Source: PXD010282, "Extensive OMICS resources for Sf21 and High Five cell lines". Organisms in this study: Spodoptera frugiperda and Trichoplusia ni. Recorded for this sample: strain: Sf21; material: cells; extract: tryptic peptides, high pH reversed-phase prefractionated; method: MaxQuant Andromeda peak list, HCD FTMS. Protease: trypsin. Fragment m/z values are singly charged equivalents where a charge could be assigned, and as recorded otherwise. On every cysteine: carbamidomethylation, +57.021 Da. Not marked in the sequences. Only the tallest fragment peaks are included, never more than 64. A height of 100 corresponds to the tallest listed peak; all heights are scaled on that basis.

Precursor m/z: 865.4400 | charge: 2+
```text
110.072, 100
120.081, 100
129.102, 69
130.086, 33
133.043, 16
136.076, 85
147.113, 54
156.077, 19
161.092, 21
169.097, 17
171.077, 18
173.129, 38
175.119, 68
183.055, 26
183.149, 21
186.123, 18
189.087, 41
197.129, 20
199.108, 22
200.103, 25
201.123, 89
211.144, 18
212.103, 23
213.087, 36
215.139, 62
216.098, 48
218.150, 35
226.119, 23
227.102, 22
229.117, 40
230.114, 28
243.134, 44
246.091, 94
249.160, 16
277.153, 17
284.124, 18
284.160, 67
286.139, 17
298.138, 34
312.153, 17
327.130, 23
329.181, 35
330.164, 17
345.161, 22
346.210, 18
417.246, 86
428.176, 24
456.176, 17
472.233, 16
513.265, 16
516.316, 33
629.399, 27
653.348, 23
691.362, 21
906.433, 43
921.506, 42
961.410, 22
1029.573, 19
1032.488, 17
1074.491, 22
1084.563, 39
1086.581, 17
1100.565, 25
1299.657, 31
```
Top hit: TSIESQYYELVAQAK (99%)
PTMs: none
Chemical formula: C77H120N18O27
Precursor error: +4.9 ppm
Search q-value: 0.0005
Precursor neutral mass: 1728.865 Da
Order taken from the database: T1-S2, I3-E4, S5-Q6, Y8-E9
Peak identities:
* 147.113 = y1
* 218.150 = y2
* 346.210 = y3
* 417.246 = y4
* 516.316 = y5
* 629.399 = y6
* 921.506 = y8
* 1084.563 = y9
* 1299.657 = y11
* 189.087 = b2
* 129.102 = y1-H2O
* 130.086 = y1-NH3
* 201.123 = y2-NH3
* 329.181 = y3-NH3
* 171.077 = b2-H2O
* 284.160 = b3-H2O
* 161.092 = a2
* 312.153 = internal SIE-H2O
* 330.164 = internal SIE
* 456.176 = internal YYE
* 136.076 = immonium Y